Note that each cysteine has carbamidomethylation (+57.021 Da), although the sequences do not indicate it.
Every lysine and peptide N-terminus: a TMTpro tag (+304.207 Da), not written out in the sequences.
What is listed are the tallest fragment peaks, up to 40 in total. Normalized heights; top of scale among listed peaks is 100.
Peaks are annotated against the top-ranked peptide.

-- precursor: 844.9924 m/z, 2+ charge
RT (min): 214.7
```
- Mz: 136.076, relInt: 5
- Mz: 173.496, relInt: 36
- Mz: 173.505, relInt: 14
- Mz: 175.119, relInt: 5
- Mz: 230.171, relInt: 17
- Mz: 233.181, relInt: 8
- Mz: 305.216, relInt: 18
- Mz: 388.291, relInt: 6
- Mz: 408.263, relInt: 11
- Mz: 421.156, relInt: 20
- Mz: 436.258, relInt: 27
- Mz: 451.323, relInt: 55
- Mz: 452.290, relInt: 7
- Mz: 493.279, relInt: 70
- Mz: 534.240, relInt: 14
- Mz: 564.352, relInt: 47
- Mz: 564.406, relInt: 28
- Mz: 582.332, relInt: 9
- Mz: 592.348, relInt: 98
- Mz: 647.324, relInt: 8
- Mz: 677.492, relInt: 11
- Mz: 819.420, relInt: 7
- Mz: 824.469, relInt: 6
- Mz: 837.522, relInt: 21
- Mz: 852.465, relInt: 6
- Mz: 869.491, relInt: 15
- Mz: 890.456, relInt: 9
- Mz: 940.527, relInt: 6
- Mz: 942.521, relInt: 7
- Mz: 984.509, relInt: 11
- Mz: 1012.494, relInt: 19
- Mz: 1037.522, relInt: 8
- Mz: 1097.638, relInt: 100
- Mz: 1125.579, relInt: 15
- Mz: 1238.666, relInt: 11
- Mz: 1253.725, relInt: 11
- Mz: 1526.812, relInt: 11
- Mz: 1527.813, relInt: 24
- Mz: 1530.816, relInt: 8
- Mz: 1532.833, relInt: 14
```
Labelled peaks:
136.076,Imm-Y
305.216,intact tag
408.263,a1+
421.156,int. PYC
436.258,b1+
451.323,y1+
493.279,b2+
534.240,int. PYCI
564.352,a3+
564.406,y2+
592.348,b3+
647.324,int. PYCII
677.492,y3+
824.469,a5+
837.522,y4+
852.465,b5+
1012.494,b6+
1097.638,y6+
1125.579,b7+
1238.666,b8+
1253.725,y8+
Candidates, best first:
1. MGVPYCIIK (0.99)
Mods: only the fixed ones | Molecular formula: C65[13C]14H131N13[15N]4O18S2 | Theoretical neutral mass: 1687.9651 Da | Error: +3.1 ppm | Bond coverage: 7 of 8 | Precursor neutral mass: 1687.970 Da

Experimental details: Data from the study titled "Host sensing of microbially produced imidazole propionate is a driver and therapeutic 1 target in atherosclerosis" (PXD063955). The origin of the sample is Mus musculus. Proteins were subjected to digestion with trypsin. Acquisition details: instrument Orbitrap Fusion, fragmentation HCD.